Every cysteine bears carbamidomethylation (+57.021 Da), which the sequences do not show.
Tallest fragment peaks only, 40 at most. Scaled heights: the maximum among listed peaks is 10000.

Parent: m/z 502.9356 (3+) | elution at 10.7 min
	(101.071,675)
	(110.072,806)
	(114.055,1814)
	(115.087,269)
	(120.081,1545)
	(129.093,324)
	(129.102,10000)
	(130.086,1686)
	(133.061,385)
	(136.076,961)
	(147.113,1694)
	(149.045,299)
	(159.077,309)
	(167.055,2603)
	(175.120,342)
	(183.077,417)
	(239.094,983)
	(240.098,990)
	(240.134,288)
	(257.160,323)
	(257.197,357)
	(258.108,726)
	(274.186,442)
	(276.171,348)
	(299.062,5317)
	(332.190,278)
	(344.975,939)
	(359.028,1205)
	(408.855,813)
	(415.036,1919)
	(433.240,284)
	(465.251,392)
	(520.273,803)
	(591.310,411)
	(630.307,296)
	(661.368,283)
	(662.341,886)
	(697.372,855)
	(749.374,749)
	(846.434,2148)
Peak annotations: 101.07 imm Q | 114.06 b1 | 120.08 imm F | 129.10 y1-H2O | 130.09 y1-NH3 | 147.11 y1 | 183.08 b2-H2O | 240.10 b3-H2O | 257.16 y2-H2O | 258.11 b3 | 332.19 y3 | 433.24 y4 | 465.25 y14³⁺ | 520.27 y5 | 591.31 y6 | 661.37 b6 | 662.34 y7 | 697.37 y14²⁺ | 749.37 y8 | 846.43 y9
ID: (ac)-ASGFKKPSAASTGQK (99%)
Mods: acetylation on the N-terminus
Mass error: +0.8 ppm
Matched intensity: 58%
Cleavages seen: 10 of 14
Protein match: Centrin-1 (CETN1, Q12798)
Taxon: Homo sapiens
Stretches of unproven order: S2-G3, F4-K6, G13-Q14

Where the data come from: Biological source: Homo sapiens. Proteins were digested with trypsin. The technique used to fragment the peptides was HCD.